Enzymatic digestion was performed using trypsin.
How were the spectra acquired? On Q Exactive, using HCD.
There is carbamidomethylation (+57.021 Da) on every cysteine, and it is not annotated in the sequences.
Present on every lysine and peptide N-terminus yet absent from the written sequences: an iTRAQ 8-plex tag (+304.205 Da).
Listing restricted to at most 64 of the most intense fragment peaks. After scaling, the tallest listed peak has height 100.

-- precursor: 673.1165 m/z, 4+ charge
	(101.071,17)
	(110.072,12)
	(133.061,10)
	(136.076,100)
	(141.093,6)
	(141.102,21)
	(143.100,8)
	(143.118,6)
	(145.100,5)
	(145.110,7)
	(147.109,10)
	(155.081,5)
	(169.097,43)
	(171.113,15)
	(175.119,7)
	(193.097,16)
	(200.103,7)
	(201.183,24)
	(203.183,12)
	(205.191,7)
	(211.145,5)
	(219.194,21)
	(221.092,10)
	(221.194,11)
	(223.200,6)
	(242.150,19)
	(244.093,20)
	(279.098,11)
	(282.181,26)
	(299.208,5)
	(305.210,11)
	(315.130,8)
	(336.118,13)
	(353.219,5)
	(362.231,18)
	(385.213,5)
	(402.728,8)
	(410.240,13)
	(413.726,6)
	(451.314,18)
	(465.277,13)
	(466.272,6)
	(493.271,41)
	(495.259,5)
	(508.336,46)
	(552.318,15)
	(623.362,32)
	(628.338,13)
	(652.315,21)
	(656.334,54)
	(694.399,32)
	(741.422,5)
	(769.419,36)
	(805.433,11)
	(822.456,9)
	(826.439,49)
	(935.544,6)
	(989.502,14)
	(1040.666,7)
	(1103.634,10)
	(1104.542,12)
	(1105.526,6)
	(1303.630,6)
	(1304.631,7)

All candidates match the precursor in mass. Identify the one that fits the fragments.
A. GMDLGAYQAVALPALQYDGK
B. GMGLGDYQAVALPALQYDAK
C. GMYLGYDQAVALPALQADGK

(C)
Ion matches (b and y): 5 for A, 3 for B and 15 for C.

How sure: 0.99
Fragment ions: 101.071 = imm(Q), 136.076 = imm(Y), 141.102 = int PA-CO, 143.118 = int LG-CO, 169.097 = int PA, 171.113 = int LG, 193.097 = int GY-CO, 200.103 = int QA, 211.145 = int LP, 221.092 = int GY, 242.150 = int LQ, 244.093 = int DQ, 279.098 = int YD, 282.181 = int ALP, 305.210 = whole tag, 315.130 = int DQA, 336.118 = int GYD, 353.219 = int ALPA, 362.231 = b1, 402.728 = y5-H2O++, 410.240 = int PALQ, 451.314 = y1, 465.277 = a2, 493.271 = b2, 508.336 = y2, 552.318 = y8++, 623.362 = y3, 628.338 = a3, 656.334 = b3, 694.399 = y4, 741.422 = a4, 769.419 = b4, 805.433 = y5-NH3, 822.456 = y5, 826.439 = b5, 935.544 = y6, 989.502 = b6, 1103.634 = y8, 1303.630 = b9, 1304.631 = b9 isotope